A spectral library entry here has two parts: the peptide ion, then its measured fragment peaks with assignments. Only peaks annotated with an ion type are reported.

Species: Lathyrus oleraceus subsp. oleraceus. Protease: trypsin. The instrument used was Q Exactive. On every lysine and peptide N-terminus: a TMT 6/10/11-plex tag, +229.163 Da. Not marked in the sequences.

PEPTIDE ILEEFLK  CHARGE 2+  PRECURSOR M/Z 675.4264
120.081	10	immonium F
230.170	100	intact tag
315.259	22	a1
343.254	34	b1
376.275	37	y1
428.346	3	a2
456.336	10	b2
489.360	10	y2
519.245	3	int LEEF
557.385	5	a3
585.380	15	b3
636.428	10	y3
686.426	3	a4
714.426	23	b4
765.472	5	y4
833.497	6	a5
861.493	16	b5
894.517	7	y5
974.579	5	b6
1007.597	11	y6
1349.848	17	precursor
Conf.: confident, 99%

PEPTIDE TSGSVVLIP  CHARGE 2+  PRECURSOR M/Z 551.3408
116.071	24	y1
229.155	4	y2
230.170	17	intact tag
303.223	1	a1
331.218	5	b1
418.249	3	b2
475.271	3	b3
534.307	8	a4
544.294	10	b4-H2O
562.304	49	b4
633.377	30	a5
643.362	11	b5-H2O
661.372	100	b5
732.446	11	a6
742.427	2	b6-H2O
760.441	72	b6
845.532	3	a7
873.526	11	b7
Conf.: confident, 99%

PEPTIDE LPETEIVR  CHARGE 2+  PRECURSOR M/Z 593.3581
112.087	3	immonium R-NH3
158.092	8	y1-NH3
175.119	43	y1
230.170	100	intact tag
257.161	6	y2-NH3
274.188	5	y2
310.140	3	int PET-H2O
315.259	30	a1
328.150	7	int PET
343.254	40	b1
344.181	3	int TEI
387.271	7	y3
457.193	21	int PETE
569.349	9	b3
570.276	3	int PETEI
617.363	17	y5
652.388	5	b4-H2O
670.398	9	b4
771.444	9	a5
799.439	29	b5
826.432	3	y7-NH3
843.458	46	y7
912.525	5	b6
1185.703	36	precursor
Conf.: confident, 99%

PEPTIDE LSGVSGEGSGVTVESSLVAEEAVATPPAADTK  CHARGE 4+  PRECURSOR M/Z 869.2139
171.113	5	int VA
173.092	4	int AT
173.129	7	int VT-CO
187.072	4	int GE
201.087	9	int AE
201.123	9	int VT
230.170	27	intact tag
240.134	6	int PAA
300.155	4	int VAE
330.130	6	int AEE
343.255	4	b1
376.275	14	y1
401.167	3	int AEEA
452.214	4	int PPAAD
477.323	30	y2
487.308	9	b3
558.382	6	a4
586.376	21	b4
592.351	7	y3
663.389	10	y4
673.409	16	b5
730.431	9	b6
734.422	10	y5
831.477	36	y6
841.463	4	b7-H2O
859.472	19	b7
916.496	8	b8
928.531	100	y7
1003.527	11	b9
1029.581	5	y8
1042.539	8	b10-H2O
1060.549	29	b10
1100.612	4	y9
1159.616	15	b11
1242.659	19	b12-H2O
1260.659	20	b12
1341.716	12	b13-H2O
Conf.: confident, 99%